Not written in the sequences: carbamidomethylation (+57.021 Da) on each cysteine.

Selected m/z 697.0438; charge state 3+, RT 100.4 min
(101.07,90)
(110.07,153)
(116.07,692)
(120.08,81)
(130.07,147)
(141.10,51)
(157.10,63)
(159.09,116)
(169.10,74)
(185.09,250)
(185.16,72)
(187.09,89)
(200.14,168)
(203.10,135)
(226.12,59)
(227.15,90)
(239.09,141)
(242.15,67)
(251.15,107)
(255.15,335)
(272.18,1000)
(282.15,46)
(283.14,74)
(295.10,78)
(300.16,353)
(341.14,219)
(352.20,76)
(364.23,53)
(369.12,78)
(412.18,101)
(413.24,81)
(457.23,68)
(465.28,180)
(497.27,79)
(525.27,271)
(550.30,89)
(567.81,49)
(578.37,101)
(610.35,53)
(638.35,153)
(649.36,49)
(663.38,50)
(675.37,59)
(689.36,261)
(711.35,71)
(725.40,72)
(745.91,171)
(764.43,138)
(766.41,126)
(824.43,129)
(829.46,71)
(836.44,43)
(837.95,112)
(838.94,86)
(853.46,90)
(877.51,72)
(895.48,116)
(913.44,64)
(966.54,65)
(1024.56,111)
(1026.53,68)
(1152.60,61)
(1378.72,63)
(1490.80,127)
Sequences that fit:
  WLPAGDALLQM[Oxidation]ITIHLPSP, probability 99%
Calculated monoisotopic mass: 2088.1078 Da | Intensity explained: 63% | Protein: Elongation factor 2 (EEF2, P13639) | Protein positions: 343-361 | Measured neutral mass: 2088.110 Da | Residues the ladder does not order: W1-D6
Identified fragments: 116.07: y1 +P | 203.10: y2 +S | 300.16: y3 +P | 413.24: y4 +L | 550.30: y5 +H | 663.38: y6 +I | 764.43: y7 +T | 877.51: y8 +I | 1024.56: y9 +M[Oxidation] | 1152.60: y10 +Q | 725.40: y13^2 +ALL | 711.35: b7 | 824.43: b8 +L | 838.94: b15^2 | 895.48: b16^2 +L | 185.09: y2-H2O | 282.15: y3-H2O | 567.81: y10-H2O^2 | 837.95: y16-H2O^2 | 272.18: a2 | 141.10: internal PA-CO | 169.10: internal PA | 226.12: internal PAG | 242.15: internal LQ | 251.15: internal IH | 341.14: internal PAGD | 352.20: internal TIH | 364.23: internal IHL | 412.18: internal PAGDA | 465.28: internal ITIH | 525.27: internal PAGDAL | 101.07: Imm-Q | 110.07: Imm-H | 159.09: Imm-W

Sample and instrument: Sample organism: Homo sapiens. Sample details: strain: Jurkat; extract: K-GG peptide immunoprecipitation; method: SILAC triple labelling (light/medium/heavy), basic reversed-phase fractionation; fraction: basic reversed-phase fraction 8. Fragmentation was done with HCD.